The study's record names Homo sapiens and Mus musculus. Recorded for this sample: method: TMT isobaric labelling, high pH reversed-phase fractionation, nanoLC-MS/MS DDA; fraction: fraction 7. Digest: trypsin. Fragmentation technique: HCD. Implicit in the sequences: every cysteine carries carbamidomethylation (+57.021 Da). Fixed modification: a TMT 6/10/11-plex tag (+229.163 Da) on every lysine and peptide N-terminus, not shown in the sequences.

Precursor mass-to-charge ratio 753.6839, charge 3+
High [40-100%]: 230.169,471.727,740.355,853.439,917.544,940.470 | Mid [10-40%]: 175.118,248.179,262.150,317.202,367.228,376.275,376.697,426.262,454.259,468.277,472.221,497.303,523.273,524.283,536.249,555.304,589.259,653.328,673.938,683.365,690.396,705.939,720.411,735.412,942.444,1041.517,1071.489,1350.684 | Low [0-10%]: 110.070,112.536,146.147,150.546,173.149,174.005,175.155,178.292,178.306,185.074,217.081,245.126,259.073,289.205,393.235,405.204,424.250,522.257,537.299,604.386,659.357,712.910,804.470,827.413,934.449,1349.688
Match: HTSQSGDEM(+15.99)TSLSEYVSR, probability 0.99
Calculated monoisotopic mass: 2258.0324 Da
Precursor mass error: -1.1 ppm
Backbone bonds with an ion: 15 of 17
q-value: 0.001
Peptide ends: one end was not made by the enzyme
Order not fixed by the main ion series: S5-G6, Y15-V16
Explained peaks: 110.070 (H immonium), 175.118 (y1), 217.081 (internal SE), 230.169 (whole tag), 245.126 (y2-NH3), 262.150 (y2), 367.228 (b1), 376.697 (b5-H2O++), 405.204 (b6-H2O++), 468.277 (b2), 471.727 (b7++), 524.283 (y4), 536.249 (b8++), 537.299 (b3-H2O), 555.304 (b3), 653.328 (y5), 683.365 (b4), 740.355 (y6), 827.413 (b6), 853.439 (y7), 940.470 (y8), 942.444 (b7), 1041.517 (y9), 1071.489 (b8)